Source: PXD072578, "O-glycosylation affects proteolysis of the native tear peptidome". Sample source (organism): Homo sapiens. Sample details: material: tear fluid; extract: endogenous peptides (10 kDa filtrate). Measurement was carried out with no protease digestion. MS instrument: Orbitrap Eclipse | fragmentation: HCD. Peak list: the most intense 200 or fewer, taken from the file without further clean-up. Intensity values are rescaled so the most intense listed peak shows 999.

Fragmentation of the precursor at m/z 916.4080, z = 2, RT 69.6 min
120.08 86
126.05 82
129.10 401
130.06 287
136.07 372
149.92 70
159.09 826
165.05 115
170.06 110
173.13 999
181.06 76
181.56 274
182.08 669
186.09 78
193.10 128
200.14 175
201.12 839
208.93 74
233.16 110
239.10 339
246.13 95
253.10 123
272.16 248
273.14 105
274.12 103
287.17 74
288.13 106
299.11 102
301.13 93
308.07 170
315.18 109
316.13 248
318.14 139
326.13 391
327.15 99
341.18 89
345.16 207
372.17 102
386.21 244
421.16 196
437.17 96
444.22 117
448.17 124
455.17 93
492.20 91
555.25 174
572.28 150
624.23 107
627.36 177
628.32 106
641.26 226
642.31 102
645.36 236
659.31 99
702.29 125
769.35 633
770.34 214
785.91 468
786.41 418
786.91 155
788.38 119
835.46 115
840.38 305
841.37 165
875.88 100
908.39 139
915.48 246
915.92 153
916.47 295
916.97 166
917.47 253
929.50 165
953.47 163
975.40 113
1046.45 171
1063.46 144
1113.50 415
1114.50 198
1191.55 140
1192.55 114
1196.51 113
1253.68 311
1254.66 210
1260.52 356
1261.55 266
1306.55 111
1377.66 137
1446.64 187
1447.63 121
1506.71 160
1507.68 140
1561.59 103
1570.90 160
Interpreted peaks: 173.13 is a2; 201.12 is b2; 159.09 is W immonium; 182.08 is y1; 769.35 is y6; 1113.50 is y9; 326.13 is y3; 136.07 is Y immonium; 1260.52 is y10; 239.10 is y2; 840.38 is y7; 272.16 is b3; 316.13 is int WE; 386.21 is b4; 641.26 is y5; 345.16 is int C(cam)LA; 1114.50 is y9 isotope; 1446.64 is y11; 200.14 is int AK; 555.25 is b5-NH3; 1046.45 is b9-NH3; 308.07 is int M(ox)C(cam); 953.47 is y8; 1506.71 is b12; 572.28 is b5; 1063.46 is b9; 1191.55 is b10; 1377.66 is b11; 702.29 is b6-NH3; 448.17 is int NWM(ox); 444.22 is int KWE; 1192.55 is b10 isotope; 975.40 is b8-NH3; 273.14 is int NW-CO; 372.17 is int ANW; 437.17 is y4-H2O; 455.17 is y4; 301.13 is int NW; 186.09 is int AN
Candidates:
1. SLANWM(ox)C(cam)LAKWESGY	near certain, 99%
Molecular formula: C82H118N20O24S2
Monoisotopic mass: 1830.8069 Da
Bond coverage: 13 of 14
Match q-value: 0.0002
Protein: Lysozyme C (LYZ, P61626)
Taxon: Homo sapiens
Order not shown by the fragments: S1-L2